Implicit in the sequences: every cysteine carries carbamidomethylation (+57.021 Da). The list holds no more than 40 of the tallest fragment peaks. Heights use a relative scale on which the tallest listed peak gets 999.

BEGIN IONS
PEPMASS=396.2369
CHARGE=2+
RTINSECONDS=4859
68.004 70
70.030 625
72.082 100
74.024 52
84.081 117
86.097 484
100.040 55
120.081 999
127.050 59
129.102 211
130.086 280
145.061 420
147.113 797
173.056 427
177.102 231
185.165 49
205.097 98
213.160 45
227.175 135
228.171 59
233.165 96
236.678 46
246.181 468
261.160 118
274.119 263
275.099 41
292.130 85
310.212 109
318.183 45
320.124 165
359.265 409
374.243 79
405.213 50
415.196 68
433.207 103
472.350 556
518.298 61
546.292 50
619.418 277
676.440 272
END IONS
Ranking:
* DGFLLVK [near certain]
Modifications: none
Molecular formula: C38H62N8O10
Theoretical neutral mass: 790.4589 Da
Precursor error: +0.5 ppm
Bond coverage: 6 of 6
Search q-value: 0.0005
Taxon: Pristionchus pacificus
Fragment annotation: 72.082 (immonium V), 84.081 (immonium K-NH3), 86.097 (immonium L/I), 120.081 (immonium F), 129.102 (y1-H2O+), 130.086 (y1-NH3+), 145.061 (a2+), 147.113 (y1+), 173.056 (b2+), 177.102 (int GF-CO), 185.165 (int LV-CO), 205.097 (int GF), 213.160 (int LV), 227.175 (int LL), 228.171 (y2-H2O+), 233.165 (int FL-CO), 236.678 (y4++), 246.181 (y2+), 261.160 (int FL), 292.130 (a3+), 310.212 (y5++), 318.183 (int GFL), 320.124 (b3+), 359.265 (y3+), 374.243 (int FLL), 405.213 (a4+), 415.196 (b4-H2O+), 433.207 (b4+), 472.350 (y4+), 518.298 (a5+), 546.292 (b5+), 619.418 (y5+), 676.440 (y6+)

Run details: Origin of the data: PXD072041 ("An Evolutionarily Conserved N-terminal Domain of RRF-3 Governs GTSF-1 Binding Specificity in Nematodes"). Species in the dataset: Caenorhabditis briggsae and Pristionchus pacificus. Sample details: material: whole animals (gravid adults); genotype: wild type; treatment: IgG control (rabbit IgG); time: adult; extract: immunoprecipitation. Proteolytic enzyme: trypsin. Tandem mass spectra were obtained on Q Exactive Plus by means of HCD fragmentation.